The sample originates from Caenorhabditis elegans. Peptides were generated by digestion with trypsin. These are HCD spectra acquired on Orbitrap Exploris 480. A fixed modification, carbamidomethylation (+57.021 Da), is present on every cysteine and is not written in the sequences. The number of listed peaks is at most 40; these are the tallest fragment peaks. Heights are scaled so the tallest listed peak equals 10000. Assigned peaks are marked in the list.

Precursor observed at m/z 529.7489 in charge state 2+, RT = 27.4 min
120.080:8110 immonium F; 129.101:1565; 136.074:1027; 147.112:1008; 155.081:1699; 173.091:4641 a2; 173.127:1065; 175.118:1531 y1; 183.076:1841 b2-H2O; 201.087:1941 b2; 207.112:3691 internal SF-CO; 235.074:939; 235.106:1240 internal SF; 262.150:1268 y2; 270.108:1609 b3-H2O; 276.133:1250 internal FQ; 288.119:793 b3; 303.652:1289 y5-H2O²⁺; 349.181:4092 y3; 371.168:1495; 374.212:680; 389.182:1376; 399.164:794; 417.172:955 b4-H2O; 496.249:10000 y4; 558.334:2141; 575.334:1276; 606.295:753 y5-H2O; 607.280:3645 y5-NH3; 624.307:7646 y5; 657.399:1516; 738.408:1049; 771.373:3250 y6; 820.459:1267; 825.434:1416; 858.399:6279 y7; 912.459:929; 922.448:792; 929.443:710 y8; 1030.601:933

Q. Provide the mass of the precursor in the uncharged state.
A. Taking the proton mass 1.00728 off the m/z and then multiplying by 2 gives 1057.483 Da.

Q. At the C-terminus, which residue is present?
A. R = arginine.

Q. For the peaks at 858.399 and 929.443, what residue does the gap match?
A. The separation is 71.044, consistent with alanine (A) at residue mass 71.037.

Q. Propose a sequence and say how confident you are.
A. EASFQFSSR
Confidence: 99%
Lower-ranked matches: none

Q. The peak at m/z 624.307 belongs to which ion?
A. What appears at m/z 624.307 is y5, namely the last 5 residues (QFSSR), charge 1+.